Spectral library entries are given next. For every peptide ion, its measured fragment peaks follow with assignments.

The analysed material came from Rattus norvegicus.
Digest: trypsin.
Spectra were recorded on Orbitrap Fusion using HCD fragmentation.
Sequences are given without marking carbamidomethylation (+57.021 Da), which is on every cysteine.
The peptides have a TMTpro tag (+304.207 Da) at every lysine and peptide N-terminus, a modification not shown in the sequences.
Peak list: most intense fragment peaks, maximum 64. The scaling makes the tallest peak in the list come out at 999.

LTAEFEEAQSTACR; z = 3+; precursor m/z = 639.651
120.081	999	imm. F
155.082	38	internal-TA-H2O
158.093	50	y1-NH3
171.077	39	?
173.093	37	internal-TA
175.119	182	y1
183.077	49	internal-AE-H2O
198.088	24	internal-QS-H2O
200.104	59	internal-AQ
201.087	49	internal-AE
216.099	29	internal-QS
230.171	58	?
231.098	24	internal-EE-CO
231.113	52	?
232.076	47	internal-AC
233.181	44	?
241.082	79	internal-EE-H2O
242.114	24	?
249.124	100	internal-EF-CO
259.093	86	internal-EE
275.118	24	?
276.217	25	?
277.119	146	internal-EF
286.691	34	?
305.215	147	intact tag
311.136	29	?
312.120	25	?
318.124	147	y2-NH3
335.150	78	y2
348.257	29	?
352.662	25	y6-H2O^2
362.237	25	?
388.289	35	?
389.161	52	y3-NH3
390.304	86	a1
406.188	106	y3
406.263	34	?
418.299	267	b1
451.321	137	?
475.321	30	?
481.311	41	?
501.337	96	b2-H2O
507.236	143	y4
519.348	240	b2
529.307	47	?
562.390	45	a3
564.406	27	?
572.375	65	b3-H2O
590.385	351	b3
594.268	344	y5
691.433	107	a4
704.317	44	y6-H2O
705.300	84	y6-NH3
718.422	40	?
719.428	893	b4
722.327	193	y6
793.364	219	y7
838.501	51	a5
866.496	162	b5
904.397	42	y8-H2O
922.408	129	y8
995.540	79	b6
1033.441	27	y9-H2O
1051.450	57	y9
Confidence in the match: 99%

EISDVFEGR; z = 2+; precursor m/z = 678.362
120.081	378	imm. F
136.076	96	?
155.082	43	?
158.093	269	y1-NH3
159.092	92	?
172.108	69	?
175.119	548	y1
185.093	42	?
197.129	44	?
198.088	43	?
215.114	140	y2-NH3
219.150	81	internal-VF-CO
225.908	63	?
230.171	348	?
232.141	787	y2
232.177	81	?
233.181	155	?
247.145	71	internal-VF
249.124	50	internal-FE-CO
276.217	56	?
277.119	94	internal-FE
302.135	79	internal-SDV
305.215	317	intact tag
316.151	78	internal-ISD
323.226	72	?
326.146	100	?
348.257	65	?
361.184	74	y3
376.289	48	?
388.288	97	?
392.247	52	?
404.284	82	?
406.263	101	a1
420.243	68	?
433.274	99	?
434.258	331	b1
442.274	86	?
451.321	431	?
468.279	46	?
491.227	69	y4-NH3
508.253	97	y4
508.343	103	?
522.360	56	?
532.324	54	?
547.342	72	b2
564.405	45	?
607.321	999	y5
634.375	47	b3
705.320	43	y6-NH3
722.348	63	y6
749.402	507	b4
770.435	50	?
809.381	84	y7
848.470	173	b5
922.467	208	y8
995.537	49	b6
1177.555	106	?
1181.568	52	?
1183.575	96	?
1194.580	159	?
1195.580	395	?
1198.591	163	?
1199.593	227	?
1200.598	316	?
Confidence in the match: 99%

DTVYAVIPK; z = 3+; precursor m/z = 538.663
120.081	11	?
136.076	827	imm. Y
143.118	14	?
175.087	21	?
185.165	22	?
207.113	35	internal-YA-CO
226.542	22	?
230.171	87	?
232.177	16	?
233.181	25	?
235.108	38	internal-YA
274.690	231	y2^2
301.678	13	?
305.215	100	intact tag
310.683	14	?
319.210	15	?
388.289	62	?
392.215	18	?
420.242	168	b1
450.319	10	?
451.321	392	y1
461.305	12	?
477.264	19	?
493.295	33	a2
503.279	38	b2-H2O
508.343	15	?
520.288	13	?
521.290	301	b2
547.371	29	?
548.374	909	y2
562.317	14	?
576.332	24	?
592.364	122	a3
602.348	61	b3-H2O
619.354	36	?
620.359	999	b3
661.458	30	y3
755.427	111	a4
765.410	11	b4-H2O
782.419	20	?
783.422	684	b4
826.464	56	a5
853.456	10	?
854.459	600	b5
925.534	20	a6
953.528	73	b6
Confidence in the match: 99%